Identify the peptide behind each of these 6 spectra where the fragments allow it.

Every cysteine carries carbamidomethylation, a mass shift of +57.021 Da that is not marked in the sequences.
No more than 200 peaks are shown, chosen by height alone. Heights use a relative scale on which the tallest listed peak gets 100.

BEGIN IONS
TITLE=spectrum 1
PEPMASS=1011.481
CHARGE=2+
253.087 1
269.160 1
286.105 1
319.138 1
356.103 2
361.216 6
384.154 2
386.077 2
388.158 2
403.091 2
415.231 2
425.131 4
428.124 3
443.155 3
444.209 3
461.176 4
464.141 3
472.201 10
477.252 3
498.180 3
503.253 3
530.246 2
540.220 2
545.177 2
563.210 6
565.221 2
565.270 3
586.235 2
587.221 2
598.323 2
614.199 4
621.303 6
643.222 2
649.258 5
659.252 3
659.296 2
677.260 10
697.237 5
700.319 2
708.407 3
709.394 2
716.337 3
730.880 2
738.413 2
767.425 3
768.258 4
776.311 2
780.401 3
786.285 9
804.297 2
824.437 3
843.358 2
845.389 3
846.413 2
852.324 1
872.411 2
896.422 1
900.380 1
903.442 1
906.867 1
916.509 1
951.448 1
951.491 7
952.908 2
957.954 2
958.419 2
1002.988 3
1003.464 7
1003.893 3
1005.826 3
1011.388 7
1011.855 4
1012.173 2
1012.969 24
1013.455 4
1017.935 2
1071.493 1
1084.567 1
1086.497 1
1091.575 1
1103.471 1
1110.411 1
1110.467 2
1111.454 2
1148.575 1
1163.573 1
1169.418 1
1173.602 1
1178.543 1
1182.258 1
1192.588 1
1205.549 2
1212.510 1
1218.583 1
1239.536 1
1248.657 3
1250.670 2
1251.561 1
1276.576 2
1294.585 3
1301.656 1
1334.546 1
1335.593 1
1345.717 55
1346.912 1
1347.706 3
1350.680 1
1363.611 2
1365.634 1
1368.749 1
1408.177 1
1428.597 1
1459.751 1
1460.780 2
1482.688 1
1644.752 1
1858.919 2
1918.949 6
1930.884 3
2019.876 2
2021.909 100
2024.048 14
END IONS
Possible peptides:
1. DTSCVNPPTVQN(+0.98)AYIVSR | 55%
2. DTSCVNPPTVQ(+0.98)NAYIVSR | 20%
These differ only in where the modification sits.
Precursor neutral mass: 2020.947 Da
Peak annotations for the first candidate:
  361.216 y3
  708.407 y6
  951.491 y8
  1248.657 y11
  1345.717 y12
  1459.751 y13
  903.442 y16²⁺
  464.141 b4
  563.210 b5
  677.260 b6
  1071.493 b10
  286.105 b3-H2O
  659.252 b6-H2O
  1644.752 b15-NH3
  649.258 a6
  1002.988 prec-NH3²⁺
  444.209 int TVQN(+0.98)

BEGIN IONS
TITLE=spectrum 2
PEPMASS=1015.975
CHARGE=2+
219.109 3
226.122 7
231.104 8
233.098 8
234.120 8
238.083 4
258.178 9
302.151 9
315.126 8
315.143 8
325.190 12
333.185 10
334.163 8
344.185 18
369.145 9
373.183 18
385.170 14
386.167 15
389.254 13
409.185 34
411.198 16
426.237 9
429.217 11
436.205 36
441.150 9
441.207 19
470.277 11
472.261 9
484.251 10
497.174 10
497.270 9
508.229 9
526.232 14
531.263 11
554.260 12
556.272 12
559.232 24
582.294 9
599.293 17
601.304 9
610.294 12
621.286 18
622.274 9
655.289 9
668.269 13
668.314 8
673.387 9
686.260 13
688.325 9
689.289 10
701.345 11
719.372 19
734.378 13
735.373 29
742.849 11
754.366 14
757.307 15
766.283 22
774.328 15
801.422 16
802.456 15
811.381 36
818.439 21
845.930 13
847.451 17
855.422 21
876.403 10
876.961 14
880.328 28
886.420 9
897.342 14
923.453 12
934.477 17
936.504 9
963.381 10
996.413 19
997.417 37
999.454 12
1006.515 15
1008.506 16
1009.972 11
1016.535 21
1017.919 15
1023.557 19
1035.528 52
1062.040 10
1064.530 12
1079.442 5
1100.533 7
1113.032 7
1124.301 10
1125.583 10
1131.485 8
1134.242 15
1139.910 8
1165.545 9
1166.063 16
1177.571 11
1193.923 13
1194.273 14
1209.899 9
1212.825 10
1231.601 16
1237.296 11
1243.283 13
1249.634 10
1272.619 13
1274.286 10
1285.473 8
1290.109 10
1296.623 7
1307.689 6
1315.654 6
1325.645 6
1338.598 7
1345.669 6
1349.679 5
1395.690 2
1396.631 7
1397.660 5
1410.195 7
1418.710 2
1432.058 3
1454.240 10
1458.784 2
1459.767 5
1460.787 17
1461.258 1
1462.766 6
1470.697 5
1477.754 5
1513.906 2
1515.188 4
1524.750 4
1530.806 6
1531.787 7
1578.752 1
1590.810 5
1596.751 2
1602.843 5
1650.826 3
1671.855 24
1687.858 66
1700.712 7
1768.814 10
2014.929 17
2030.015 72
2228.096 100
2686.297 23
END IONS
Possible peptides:
1. N(-17.03)MDPLNDNVTSLLNASSDK | 45%
2. NMDPLNDN(-17.03)VTSLLNASSDK | 20%
3. NMDPLN(-17.03)DNVTSLLNASSDK | 5%
These differ only in where the modification sits.
Precursor neutral mass: 2029.935 Da
Peak annotations for the first candidate:
  436.205 y4
  621.286 y6
  734.378 y7
  847.451 y8
  934.477 y9
  1035.528 y10
  1590.810 y15
  1687.858 y16
  441.150 b4
  668.269 b6
  897.342 b8
  996.413 b9
  1231.601 y12-NH3
  1345.669 y13-H2O
  766.283 b7-NH3
  880.328 b8-NH3
  1079.442 b10-H2O

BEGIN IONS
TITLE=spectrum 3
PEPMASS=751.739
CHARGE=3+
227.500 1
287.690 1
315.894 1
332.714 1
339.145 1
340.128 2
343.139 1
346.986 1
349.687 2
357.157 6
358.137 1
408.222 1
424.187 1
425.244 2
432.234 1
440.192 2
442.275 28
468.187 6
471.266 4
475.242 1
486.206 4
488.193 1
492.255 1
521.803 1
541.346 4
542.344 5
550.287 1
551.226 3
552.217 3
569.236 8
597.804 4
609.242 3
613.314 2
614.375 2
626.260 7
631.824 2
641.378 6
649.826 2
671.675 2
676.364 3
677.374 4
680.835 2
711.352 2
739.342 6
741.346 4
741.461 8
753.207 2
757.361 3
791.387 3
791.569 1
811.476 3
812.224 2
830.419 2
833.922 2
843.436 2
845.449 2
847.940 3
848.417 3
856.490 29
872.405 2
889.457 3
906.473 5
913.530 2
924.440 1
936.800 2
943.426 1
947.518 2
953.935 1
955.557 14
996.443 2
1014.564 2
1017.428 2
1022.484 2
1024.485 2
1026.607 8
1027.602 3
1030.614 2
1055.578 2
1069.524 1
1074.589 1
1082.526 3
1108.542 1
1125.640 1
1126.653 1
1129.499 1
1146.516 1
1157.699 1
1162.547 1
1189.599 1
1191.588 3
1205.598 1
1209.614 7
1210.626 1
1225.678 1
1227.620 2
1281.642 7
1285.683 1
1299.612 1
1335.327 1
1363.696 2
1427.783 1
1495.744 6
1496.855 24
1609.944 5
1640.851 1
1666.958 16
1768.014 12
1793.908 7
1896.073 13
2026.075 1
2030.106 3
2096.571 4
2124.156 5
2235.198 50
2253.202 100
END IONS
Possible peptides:
1. EPMQTGIKAVDSLVPIGRGQ(+0.98)R | 30%
Precursor neutral mass: 2252.195 Da
Peak annotations:
  1496.855 y14
  1609.944 y15
  1666.958 y16
  1768.014 y17
  1896.073 y18
  2124.156 y20
  358.137 b3
  486.206 b4
  757.361 b7
  1055.578 b10
  676.364 y13-NH3²⁺
  340.128 b3-H2O
  468.187 b4-H2O
  569.236 b5-H2O
  626.260 b6-H2O
  739.342 b7-H2O
  2253.202 prec
  357.157 int PMQ

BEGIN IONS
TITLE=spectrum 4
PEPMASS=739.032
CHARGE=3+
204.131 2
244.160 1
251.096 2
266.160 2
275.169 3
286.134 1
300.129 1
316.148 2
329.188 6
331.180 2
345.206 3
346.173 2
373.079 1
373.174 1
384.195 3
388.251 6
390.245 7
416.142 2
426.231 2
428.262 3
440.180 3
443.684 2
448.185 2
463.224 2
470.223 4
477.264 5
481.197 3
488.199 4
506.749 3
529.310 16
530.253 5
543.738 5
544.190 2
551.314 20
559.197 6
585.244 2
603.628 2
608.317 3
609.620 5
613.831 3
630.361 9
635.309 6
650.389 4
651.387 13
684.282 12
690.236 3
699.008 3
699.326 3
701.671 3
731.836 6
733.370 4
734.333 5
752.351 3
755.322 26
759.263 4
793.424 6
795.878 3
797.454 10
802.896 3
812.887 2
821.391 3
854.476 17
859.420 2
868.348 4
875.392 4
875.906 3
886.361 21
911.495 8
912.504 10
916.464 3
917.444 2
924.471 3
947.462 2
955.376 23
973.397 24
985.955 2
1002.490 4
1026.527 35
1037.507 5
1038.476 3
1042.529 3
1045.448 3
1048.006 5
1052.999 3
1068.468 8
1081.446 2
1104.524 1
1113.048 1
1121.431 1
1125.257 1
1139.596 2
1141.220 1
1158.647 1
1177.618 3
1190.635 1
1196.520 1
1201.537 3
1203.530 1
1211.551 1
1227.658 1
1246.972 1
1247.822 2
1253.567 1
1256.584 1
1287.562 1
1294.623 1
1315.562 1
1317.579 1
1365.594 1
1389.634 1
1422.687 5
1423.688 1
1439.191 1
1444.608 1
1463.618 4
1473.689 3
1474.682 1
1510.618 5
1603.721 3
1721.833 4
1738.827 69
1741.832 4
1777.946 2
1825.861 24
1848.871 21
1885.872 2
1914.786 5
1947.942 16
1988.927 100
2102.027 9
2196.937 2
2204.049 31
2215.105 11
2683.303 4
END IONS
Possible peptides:
1. IIYSPTVGDPIDEYTTVPGR, carrying a sodium ion in place of a proton (+21.982 Da) at an undetermined site | 90%
Precursor neutral mass: 2214.074 Da
Peak annotations:
  428.262 y4
  529.310 y5
  630.361 y6
  793.424 y7
  635.309 y11²⁺
  821.391 y15²⁺
  1738.827 y16
  1825.861 y17
  1988.927 y18
  2102.027 y19
  390.245 b3
  1422.687 b13
  812.887 y15-NH3²⁺
  985.955 y18-H2O²⁺
  733.370 prec-NH3³⁺
  2215.105 prec
  373.174 int TVGD
  470.223 int PTVGD
  1423.688 b13 iso1

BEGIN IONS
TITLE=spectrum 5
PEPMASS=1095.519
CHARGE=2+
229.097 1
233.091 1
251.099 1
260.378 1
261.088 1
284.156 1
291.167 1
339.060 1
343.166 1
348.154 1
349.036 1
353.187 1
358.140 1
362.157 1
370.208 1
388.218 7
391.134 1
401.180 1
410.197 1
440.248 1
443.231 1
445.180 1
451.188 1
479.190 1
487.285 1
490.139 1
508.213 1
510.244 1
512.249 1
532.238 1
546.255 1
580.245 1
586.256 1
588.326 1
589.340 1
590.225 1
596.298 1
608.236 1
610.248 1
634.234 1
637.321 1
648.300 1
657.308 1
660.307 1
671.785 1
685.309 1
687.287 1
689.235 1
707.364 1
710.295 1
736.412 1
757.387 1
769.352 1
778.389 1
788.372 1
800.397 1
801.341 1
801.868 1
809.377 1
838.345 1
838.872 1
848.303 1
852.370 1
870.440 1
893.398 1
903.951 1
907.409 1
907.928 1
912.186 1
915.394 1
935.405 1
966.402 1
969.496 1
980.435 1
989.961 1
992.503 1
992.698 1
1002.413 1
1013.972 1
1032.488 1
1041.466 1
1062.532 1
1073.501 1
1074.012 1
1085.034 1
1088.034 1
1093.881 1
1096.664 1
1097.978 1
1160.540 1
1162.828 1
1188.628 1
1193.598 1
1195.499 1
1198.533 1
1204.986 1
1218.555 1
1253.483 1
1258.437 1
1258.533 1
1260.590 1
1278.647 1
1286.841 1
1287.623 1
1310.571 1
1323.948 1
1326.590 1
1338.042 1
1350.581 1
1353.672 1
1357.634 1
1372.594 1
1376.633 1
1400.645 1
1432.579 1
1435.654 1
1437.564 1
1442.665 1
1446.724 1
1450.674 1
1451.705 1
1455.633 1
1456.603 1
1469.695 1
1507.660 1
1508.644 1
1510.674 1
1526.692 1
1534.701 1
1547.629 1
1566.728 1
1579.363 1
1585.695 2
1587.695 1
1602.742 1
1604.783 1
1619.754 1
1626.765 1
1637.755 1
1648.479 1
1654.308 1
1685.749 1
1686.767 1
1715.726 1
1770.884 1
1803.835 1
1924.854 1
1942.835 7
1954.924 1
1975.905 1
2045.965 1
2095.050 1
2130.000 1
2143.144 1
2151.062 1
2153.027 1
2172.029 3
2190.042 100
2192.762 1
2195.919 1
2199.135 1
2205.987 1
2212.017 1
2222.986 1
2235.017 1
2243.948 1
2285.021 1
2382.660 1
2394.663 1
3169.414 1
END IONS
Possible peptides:
1. ITYGETGGNSPVQEFTVPGSK, carrying a sodium ion in place of a proton (+21.982 Da) at an undetermined site | 40%
Precursor neutral mass: 2189.023 Da
Peak annotations:
  291.167 y3
  388.218 y4
  487.285 y5
  588.326 y6
  992.503 y9
  1188.628 y11
  1446.724 y14
  1604.783 y16
  1975.905 y19
  586.256 b5
  687.287 b6
  801.341 b8
  915.394 b9
  1002.413 b10
  1198.533 b12
  1326.590 b13
  1455.633 b14
  370.208 y4-H2O
  1585.695 b15-NH3
  1685.749 b16-H2O
  2190.042 prec
  1686.767 b16-H2O iso1

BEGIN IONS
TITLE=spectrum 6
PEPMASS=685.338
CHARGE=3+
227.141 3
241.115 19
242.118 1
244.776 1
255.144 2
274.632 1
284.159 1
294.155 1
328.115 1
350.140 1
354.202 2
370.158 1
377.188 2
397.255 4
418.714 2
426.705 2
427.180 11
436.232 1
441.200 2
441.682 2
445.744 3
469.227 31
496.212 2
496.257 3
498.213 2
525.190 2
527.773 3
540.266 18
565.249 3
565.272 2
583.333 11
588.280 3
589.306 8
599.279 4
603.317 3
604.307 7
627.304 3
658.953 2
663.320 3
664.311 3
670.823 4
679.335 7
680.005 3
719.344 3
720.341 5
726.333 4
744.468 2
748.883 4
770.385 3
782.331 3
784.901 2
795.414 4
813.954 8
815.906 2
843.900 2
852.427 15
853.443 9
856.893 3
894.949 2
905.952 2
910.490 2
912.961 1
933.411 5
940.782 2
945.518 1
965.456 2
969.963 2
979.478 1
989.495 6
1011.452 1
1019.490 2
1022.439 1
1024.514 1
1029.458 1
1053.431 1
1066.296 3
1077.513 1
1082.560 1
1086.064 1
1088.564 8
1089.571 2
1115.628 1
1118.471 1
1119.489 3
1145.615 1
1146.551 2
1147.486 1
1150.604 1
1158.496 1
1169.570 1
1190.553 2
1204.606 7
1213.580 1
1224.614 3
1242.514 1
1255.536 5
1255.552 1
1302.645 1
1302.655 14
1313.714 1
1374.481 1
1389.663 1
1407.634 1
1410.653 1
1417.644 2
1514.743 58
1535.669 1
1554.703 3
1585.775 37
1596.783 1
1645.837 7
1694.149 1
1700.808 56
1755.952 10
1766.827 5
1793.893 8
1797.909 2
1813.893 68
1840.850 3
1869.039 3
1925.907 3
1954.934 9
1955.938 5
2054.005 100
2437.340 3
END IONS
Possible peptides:
1. (+26.02)-VDIDAPDVDVHGPDWHLK | 90%
Share of listed intensity explained: 64%
Precursor neutral mass: 2052.992 Da
Peak annotations:
  397.255 y3
  583.333 y4
  795.414 y6
  852.427 y7
  989.495 y8
  1088.564 y9
  1302.655 y11
  1514.743 y13
  1585.775 y14
  1700.808 y15
  1813.893 y16
  241.115 b2
  354.202 b3
  469.227 b4
  540.266 b5
  679.335 prec-H2O³⁺
  2054.005 prec
  294.155 int VHG
  427.180 int PDVD
  242.118 b2 iso1
  1089.571 y9 iso1

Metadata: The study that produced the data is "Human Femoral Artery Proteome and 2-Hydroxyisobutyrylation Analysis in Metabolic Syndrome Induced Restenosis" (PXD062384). The biological source of the sample is Homo sapiens. Peptides were produced with trypsin as the protease. These spectra were measured on timsTOF Pro. The peak lists were processed by MaxQuant, which moves fragments of known charge to their 1+ m/z.